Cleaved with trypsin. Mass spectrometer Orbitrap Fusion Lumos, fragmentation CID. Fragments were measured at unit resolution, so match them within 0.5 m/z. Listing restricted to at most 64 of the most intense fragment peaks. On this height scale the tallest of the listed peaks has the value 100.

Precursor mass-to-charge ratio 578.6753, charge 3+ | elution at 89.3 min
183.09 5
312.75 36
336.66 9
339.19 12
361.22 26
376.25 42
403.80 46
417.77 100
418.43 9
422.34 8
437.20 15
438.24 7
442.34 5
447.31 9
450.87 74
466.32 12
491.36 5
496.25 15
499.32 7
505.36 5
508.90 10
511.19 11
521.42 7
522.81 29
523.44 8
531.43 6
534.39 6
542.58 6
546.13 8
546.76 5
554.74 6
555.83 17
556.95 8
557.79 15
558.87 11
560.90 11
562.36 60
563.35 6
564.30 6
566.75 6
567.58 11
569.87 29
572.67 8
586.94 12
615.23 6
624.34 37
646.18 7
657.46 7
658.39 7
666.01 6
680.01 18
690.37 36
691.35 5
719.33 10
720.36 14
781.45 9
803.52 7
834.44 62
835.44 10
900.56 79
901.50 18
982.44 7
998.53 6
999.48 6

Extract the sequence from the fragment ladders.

From precursor m/z 578.6753 and charge 3+, the neutral mass comes to 1733.004 Da.

y ladder as read from the C-terminus, with water plus a proton (19.018) as the base:
y1 376.25: +357.23 = K(+229.16)
y2 562.36: +186.11 = W
y3 690.37: +128.01 = Q
y4 803.52: +113.15 = L/I
y5 900.56: +97.04 = P
From: last y ion; to: whole peptide (MH+); difference: 833.45 = a gap of unknown composition

b series, reading in from the N-terminus, initial value a proton (1.007):
b2 496.25: +495.24 = possibly E + H, after taking off the terminal +229.16 (order not shown)
b3 624.34: +128.09 = Q
b5 834.44: +210.10 = possibly L/I + P (order not shown)

Reading, N- to C-terminus: <495.24>Q<210.10>PLQWK(+229.16) (unresolved stretches are given as masses). Mass does not tell L from I, so L stands for either.

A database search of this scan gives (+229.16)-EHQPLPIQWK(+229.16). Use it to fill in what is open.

495.24 Da is (+229.16)-EH, whose residues add up to 495.264.
210.10 Da is PL, whose residues add up to 210.137.
Whole peptide: calculated 1733.003 Da, measured 1733.004.

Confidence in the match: 99%
Peaks accounted for: 376.25 (y1) | 562.36 (y2) | 690.37 (y3) | 803.52 (y4) | 900.56 (y5) | 450.87 (y5^2+) | 555.83 (y7^2+) | 496.25 (b2) | 624.34 (b3) | 312.75 (b3^2+) | 361.22 (b4^2+) | 834.44 (b5) | 417.77 (b5^2+) | 466.32 (b6^2+) | 522.81 (b7^2+) | 586.94 (b8^2+) | 680.01 (b9^2+) | 563.35 (y2 iso1) | 691.35 (y3 iso1) | 835.44 (b5 iso1) | 901.50 (y5 iso1)